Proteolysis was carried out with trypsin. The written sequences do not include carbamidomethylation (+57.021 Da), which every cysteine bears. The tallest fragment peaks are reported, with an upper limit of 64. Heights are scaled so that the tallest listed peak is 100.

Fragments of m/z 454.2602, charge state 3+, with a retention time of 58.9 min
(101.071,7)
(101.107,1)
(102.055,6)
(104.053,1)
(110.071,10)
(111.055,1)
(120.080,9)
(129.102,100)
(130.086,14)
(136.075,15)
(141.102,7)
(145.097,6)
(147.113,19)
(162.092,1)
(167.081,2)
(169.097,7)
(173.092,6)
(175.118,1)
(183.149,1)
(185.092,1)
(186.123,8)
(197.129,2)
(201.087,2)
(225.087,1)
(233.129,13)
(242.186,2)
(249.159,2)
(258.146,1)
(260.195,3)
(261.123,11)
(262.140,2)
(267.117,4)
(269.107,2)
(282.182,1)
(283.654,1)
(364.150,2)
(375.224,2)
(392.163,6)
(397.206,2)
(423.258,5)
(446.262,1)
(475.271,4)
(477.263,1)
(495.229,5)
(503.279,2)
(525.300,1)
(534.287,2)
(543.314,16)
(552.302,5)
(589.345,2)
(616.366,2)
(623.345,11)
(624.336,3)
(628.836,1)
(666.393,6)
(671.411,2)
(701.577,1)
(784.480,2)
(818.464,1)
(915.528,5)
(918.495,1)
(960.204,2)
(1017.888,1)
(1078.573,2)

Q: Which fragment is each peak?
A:
147.113 → y1 +K
262.140 → y2 +D
375.224 → y3 +L
446.262 → y4 +A
543.314 → y5 +P
671.411 → y6 +K
186.123 → b2 +GK
818.464 → b7
129.102 → y1-H2O
130.086 → y1-NH3
525.300 → y5-H2O
169.097 → b2-NH3
282.182 → internal PAL
392.163 → internal PYM
397.206 → internal PALD
101.107 → imm(K)
104.053 → imm(M)
136.075 → imm(Y)

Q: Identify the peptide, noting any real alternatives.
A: GKPYMLKPALDK
Conf.: 99%
Close rivals: nothing close

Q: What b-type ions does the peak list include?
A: b2 and b7.

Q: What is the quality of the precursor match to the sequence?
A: Taking 454.2601 as the calculated m/z, the error equals +0.2 ppm.

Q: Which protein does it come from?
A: Acetyl-coenzyme A synthetase (acsA, O25686, Helicobacter pylori), residues 199 to 210.

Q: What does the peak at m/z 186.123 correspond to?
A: That's b2 at m/z 186.123, in other words the first 2 residues (GK), charge 1+.